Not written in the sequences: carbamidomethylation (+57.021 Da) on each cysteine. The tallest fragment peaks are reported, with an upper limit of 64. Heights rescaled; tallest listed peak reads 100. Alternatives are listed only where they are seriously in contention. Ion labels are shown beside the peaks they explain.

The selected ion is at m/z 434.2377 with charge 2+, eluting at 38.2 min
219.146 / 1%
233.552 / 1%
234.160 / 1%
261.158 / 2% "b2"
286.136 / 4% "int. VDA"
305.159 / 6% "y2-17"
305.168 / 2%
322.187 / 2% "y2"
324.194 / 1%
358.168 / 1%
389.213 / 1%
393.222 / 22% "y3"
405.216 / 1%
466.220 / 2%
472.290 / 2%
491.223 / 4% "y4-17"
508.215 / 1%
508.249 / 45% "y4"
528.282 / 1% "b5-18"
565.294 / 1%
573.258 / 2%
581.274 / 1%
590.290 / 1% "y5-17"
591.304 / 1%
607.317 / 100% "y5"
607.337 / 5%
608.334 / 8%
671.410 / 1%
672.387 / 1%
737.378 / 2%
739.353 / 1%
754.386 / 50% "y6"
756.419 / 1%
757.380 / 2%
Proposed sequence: LFVDAFR
Est. probability: 99%
Monoisotopic mass: 866.4650 Da | Mass error: -4.8 ppm | Backbone bonds with an ion: 5 of 6 | Stretches of unproven order: F6-R7

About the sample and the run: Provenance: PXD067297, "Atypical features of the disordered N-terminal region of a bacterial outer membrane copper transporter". Biological source: Caulobacter vibrioides NA1000. Sample conditions: strain: NA1000; medium: PYE. The proteins had been digested by trypsin. Mass spectrometer: timsTOF Pro.